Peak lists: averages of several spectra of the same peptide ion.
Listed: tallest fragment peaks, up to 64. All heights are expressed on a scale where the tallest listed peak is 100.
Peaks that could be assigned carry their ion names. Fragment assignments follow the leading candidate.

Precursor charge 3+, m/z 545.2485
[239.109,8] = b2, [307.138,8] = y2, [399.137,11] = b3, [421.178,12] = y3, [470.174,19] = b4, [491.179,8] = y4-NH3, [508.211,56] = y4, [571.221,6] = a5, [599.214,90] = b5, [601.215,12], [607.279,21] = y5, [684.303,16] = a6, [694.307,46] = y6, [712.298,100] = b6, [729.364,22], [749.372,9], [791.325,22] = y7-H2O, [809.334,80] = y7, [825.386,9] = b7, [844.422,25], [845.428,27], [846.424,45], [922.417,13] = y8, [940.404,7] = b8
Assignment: THC(+57.02)AEIIDSVSNC(+57.02)K
Chance of being right: 0.99
Explained intensity: 79%
Bond coverage: 11 of 13
Order not fixed by the main ion series: T1-H2, C13-K14

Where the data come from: Species sampled: Zea mays. Which fragmentation method? CID.